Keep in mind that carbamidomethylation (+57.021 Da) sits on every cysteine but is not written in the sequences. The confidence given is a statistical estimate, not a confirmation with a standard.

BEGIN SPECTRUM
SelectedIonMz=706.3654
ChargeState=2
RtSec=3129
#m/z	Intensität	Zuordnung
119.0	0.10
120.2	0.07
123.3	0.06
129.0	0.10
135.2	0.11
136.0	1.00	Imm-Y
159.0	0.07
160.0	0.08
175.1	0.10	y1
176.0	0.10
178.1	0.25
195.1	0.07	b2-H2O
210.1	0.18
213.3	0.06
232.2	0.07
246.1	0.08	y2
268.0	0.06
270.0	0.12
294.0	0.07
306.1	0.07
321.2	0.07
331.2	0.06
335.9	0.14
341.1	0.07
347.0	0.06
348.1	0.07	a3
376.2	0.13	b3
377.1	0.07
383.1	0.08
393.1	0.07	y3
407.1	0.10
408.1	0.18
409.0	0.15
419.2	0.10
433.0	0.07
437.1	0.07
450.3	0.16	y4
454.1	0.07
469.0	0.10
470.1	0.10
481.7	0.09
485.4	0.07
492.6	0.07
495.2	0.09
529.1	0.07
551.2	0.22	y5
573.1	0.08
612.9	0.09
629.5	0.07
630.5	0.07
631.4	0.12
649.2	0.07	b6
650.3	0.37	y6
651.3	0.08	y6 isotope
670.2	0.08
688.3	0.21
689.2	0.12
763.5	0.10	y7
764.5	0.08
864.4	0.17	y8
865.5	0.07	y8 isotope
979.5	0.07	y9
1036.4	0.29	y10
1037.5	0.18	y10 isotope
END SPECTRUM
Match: (fo)-ALYGDTLVTGFAR, 85%
PTMs: formylation on the N-terminus
Formula: C64H98N16O20
Monoisotopic mass: 1410.7143 Da
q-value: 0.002
Order not shown by the fragments: A1-Y3

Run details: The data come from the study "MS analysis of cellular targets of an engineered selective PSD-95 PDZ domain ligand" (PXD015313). This sample is of Rattus norvegicus origin. Sample details: strain: Sprague-Dawley; material: brain lysate pull-down; extract: streptavidin pull-down, in-gel tryptic digest. The protein sample was treated with trypsin for digestion. Setup: Orbitrap Fusion Lumos, HCD. MS2 resolution: low (0.5 m/z tolerance).